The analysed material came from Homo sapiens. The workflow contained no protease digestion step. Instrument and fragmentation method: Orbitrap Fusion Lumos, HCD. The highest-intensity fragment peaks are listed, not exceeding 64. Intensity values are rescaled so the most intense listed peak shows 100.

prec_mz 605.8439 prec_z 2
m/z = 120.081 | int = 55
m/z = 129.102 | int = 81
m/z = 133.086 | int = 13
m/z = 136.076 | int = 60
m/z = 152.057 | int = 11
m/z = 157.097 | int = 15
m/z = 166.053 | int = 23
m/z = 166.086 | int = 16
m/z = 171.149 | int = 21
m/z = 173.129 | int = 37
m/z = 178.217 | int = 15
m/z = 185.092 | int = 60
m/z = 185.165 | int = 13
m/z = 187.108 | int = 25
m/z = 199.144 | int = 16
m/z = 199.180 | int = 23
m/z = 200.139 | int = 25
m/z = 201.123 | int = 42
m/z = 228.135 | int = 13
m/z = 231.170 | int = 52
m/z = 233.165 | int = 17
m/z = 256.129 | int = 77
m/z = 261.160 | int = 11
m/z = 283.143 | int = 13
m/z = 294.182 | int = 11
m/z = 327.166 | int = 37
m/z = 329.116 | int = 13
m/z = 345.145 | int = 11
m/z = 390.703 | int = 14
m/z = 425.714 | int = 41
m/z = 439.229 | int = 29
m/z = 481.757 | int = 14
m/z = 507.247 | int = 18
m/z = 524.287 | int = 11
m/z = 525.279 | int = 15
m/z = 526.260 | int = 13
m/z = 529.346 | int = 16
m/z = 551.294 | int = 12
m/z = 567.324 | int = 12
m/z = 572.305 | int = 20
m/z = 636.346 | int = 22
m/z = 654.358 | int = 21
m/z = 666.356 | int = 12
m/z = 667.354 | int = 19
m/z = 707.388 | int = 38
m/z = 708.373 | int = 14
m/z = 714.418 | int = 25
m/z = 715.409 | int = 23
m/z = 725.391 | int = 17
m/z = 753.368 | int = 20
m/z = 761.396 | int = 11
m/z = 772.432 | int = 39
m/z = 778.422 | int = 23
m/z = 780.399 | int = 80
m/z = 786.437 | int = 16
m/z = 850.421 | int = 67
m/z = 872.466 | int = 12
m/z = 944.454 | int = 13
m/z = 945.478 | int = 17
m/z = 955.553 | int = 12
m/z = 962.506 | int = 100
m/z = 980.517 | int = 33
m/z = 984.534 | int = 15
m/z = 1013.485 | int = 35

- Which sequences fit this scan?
  #1 [+42.0106]-AAAAKPNNLSLV (confidence 99%)

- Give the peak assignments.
  962.506 b10-H2O; 780.399 b8; 256.129 b3; 185.092 b2; 231.170 y2; 327.166 b4; 980.517 b10; 439.229 int PNNL; 157.097 a2; 481.757 b10-H2O++; 390.703 b8++; 228.135 a3; 526.260 int PNNLS; 955.553 y9; 666.356 b7

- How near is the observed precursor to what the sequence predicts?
  The m/z calculates to 605.8431, so the error is +1.2 ppm.

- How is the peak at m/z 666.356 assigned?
  m/z 666.356 is identified as b7, representing the first 7 residues (AAAAKPN), charge 1+.

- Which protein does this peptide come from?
  Sorbitol dehydrogenase (SORD, Q00796), residues 2 to 13.